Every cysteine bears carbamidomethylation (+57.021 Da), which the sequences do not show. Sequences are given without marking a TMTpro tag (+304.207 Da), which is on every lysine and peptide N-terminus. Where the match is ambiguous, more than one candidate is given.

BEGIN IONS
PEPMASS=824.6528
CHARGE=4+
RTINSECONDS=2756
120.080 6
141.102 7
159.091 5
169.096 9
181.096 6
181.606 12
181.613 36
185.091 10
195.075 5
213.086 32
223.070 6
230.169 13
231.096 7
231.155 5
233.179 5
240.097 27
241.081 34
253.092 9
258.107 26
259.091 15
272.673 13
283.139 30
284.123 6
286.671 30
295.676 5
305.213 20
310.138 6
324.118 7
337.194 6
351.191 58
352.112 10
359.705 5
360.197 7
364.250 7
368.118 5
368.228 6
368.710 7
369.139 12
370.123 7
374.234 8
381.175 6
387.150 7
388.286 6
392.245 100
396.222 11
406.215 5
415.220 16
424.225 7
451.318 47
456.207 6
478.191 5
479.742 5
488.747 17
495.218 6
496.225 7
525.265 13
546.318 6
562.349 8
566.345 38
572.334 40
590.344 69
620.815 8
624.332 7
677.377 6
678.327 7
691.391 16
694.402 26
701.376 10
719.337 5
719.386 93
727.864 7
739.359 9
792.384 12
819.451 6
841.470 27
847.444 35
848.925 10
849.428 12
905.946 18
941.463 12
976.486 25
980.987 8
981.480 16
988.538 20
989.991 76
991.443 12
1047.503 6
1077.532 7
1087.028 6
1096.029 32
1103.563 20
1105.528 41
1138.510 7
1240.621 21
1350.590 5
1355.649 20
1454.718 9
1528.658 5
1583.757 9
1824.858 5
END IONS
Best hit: SPTEQEEPDPANLEVDHDFFQDK
Est. probability: 0.99
Other possibilities: none found
Mods: only the fixed ones
Monoisotopic mass: 3294.5814 Da
Error: +0.2 ppm
Backbone bonds with an ion: 21 of 22
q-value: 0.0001
From protein: FAD-dependent oxidoreductase domain-containing protein 1 (FOXRED1, Q96CU9)
Taxon: Homo sapiens
Observed mass: 3294.582 Da
Peak identities: immonium F at 120.080; internal PA-CO at 141.102; internal PA at 169.096; internal PD-CO at 185.091; internal PD at 213.086; internal TE at 231.096; internal EQ-H2O at 240.097; internal EE-H2O at 241.081; internal DH at 253.092; internal EQ at 258.107; internal EE at 259.091; internal PAN at 283.139; internal DPA at 284.123; intact tag at 305.213; internal PDP at 310.138; a1 at 364.250; internal DHD at 368.118; internal EQE-H2O at 369.139; internal PDPA at 381.175; internal EQE at 387.150; b1 at 392.245; internal PANL at 396.222; y1 at 451.318; internal PTEQ at 456.207; internal PDPAN at 495.218; internal PANLE at 525.265; a3 at 562.349; y2 at 566.345; b3-H2O at 572.334; b3 at 590.344; y7²⁺ at 620.815; internal PANLEV at 624.332; y3-NH3 at 677.377; y8²⁺ at 678.327; a4 at 691.391; y3 at 694.402; b4-H2O at 701.376; b4 at 719.386; y9²⁺ at 727.864; y10²⁺ at 792.384; a5 at 819.451; y4 at 841.470; b5 at 847.444; y11²⁺ at 848.925; y11²⁺+i at 849.428; y12²⁺ at 905.946; y13²⁺ at 941.463; b6 at 976.486; y14-H2O²⁺ at 980.987; y14-NH3²⁺ at 981.480; y5 at 988.538; y14²⁺ at 989.991; y15²⁺ at 1047.503; a7 at 1077.532; y16-H2O²⁺ at 1087.028; y16²⁺ at 1096.029; y6 at 1103.563; b7 at 1105.528; y7 at 1240.621; y8 at 1355.649; y9 at 1454.718; y10 at 1583.757

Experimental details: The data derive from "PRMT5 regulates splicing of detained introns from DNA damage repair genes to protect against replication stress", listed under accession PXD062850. The sample was sourced from Homo sapiens. Proteolytic enzyme: trypsin. Spectra from Orbitrap Eclipse, fragmentation method HCD.